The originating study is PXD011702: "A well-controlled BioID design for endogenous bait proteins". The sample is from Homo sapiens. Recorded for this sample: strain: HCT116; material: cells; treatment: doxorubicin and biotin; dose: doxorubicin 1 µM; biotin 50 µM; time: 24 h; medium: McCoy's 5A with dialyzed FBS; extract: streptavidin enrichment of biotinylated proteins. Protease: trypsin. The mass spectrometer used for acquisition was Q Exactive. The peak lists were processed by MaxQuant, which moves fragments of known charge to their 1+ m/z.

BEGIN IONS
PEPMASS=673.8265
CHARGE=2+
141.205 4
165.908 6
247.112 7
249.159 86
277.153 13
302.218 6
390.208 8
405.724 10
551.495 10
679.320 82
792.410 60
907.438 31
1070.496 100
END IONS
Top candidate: YIYDIPEMFR
Confidence: highly likely, 90%
Monoisotopic mass: 1345.6377 Da
Precursor mass error: +0.6 ppm
Intensity explained: 88%
Bond coverage: 4 of 9
Protein match: Acetyl-CoA carboxylase 1 (ACACA, Q13085)
Protein positions: 1597-1606
Measured neutral mass: 1345.638 Da
Specificity: one end was not made by the enzyme
Assignments:
m/z 679.320: y5
m/z 792.410: y6
m/z 907.438: y7
m/z 1070.496: y8
m/z 277.153: b2
m/z 249.159: a2